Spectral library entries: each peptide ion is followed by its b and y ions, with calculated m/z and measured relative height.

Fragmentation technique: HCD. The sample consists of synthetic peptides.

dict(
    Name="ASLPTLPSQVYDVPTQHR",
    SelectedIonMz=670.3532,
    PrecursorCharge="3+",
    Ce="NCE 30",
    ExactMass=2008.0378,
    peaks=[(159.076, 70, "b2"), (175.119, 40, "y1"), (272.160, 20, "b3"), (319.672, 240, "y5++"), (369.213, 100, "b4"), (440.236, 40, "y3"), (508.251, 60, "y8++"), (541.284, 50, "y4"), (621.815, 40, "y10++"), (638.337, 999, "y5"), (665.331, 50, "y11++"), (713.857, 799, "y12++"), (737.405, 300, "y6"), (770.399, 270, "y13++"), (820.923, 50, "y14++"), (852.432, 210, "y7"), (869.450, 589, "y15++"), (1015.496, 310, "y8"), (1114.564, 150, "y9"), (1329.655, 20, "y11"), (1426.707, 170, "y12")]
)

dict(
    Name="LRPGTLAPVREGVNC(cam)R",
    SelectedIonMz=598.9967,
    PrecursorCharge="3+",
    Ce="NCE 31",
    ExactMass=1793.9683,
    peaks=[(175.119, 60, "y1"), (270.192, 170, "b2"), (319.703, 10, "b6++"), (355.221, 40, "b7++"), (403.748, 20, "b8++"), (449.193, 20, "y3"), (525.314, 20, "b5"), (531.333, 50, "b10++"), (543.777, 40, "y9++"), (579.296, 70, "y10++"), (595.854, 40, "b11++"), (605.282, 80, "y5"), (624.365, 10, "b12++"), (635.838, 30, "y11++"), (638.398, 60, "b6"), (673.899, 30, "b13++"), (686.362, 30, "y12++"), (709.436, 130, "b7"), (714.872, 70, "y13++"), (730.920, 70, "b14++"), (734.325, 70, "y6"), (763.399, 999, "y14++"), (810.936, 20, "b15++")]
)

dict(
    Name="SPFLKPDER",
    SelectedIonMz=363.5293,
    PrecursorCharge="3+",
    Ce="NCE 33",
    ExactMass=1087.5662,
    peaks=[(175.119, 150, "y1"), (185.092, 90, "b2"), (258.624, 140, "y4++"), (304.162, 999, "y2"), (322.672, 170, "y5++"), (332.160, 20, "b3"), (379.214, 50, "y6++"), (419.188, 120, "y3"), (452.748, 160, "y7++"), (516.241, 929, "y4"), (644.336, 330, "y5"), (757.420, 120, "y6"), (904.489, 30, "y7")]
)